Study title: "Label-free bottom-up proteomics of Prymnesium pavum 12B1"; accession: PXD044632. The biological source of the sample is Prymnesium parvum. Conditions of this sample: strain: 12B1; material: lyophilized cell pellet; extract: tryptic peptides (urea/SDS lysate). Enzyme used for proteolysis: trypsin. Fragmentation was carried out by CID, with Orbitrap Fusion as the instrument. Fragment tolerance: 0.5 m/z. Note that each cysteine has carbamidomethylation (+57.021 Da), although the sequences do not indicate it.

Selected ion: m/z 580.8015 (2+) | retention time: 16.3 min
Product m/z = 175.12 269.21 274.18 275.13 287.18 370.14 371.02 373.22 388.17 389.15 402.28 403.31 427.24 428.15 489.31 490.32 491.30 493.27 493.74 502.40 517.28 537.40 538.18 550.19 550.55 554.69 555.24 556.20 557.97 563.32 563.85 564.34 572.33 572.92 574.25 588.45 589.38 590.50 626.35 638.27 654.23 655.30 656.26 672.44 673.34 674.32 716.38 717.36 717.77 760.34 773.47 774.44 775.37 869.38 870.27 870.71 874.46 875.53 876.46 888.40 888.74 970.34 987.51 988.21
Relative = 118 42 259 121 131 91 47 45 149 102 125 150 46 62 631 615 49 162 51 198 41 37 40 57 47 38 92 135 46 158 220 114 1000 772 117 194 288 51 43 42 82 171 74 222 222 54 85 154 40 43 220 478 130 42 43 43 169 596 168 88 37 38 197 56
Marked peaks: 175.12 [y1 +R] | 274.18 [y2 +V] | 402.28 [y3 +Q] | 489.31 [y4 +S] | 588.45 [y5 +V] | 716.38 [y6 +Q] | 773.47 [y7 +G] | 874.46 [y8 +T] | 287.18 [b3 +TGQ] | 388.17 [b4 +T] | 672.44 [b7 +GQV] | 269.21 [b3-H2O] | 370.14 [b4-H2O] | 427.24 [b5-H2O] | 428.15 [b5-NH3] | 555.24 [b6-H2O] | 556.20 [b6-NH3] | 655.30 [b7-NH3] | 869.38 [b9-H2O] | 656.26 [b7-NH3 iso1]
Ranked matches:
1. TGQTGQVSQVR, probability 99%
Modifications: none; Chemical formula: C46H81N17O18; Precursor error: -5.3 ppm; Share of listed intensity explained: 30%; Bonds covered: 8 of 10; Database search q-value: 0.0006; Species: Prymnesium parvum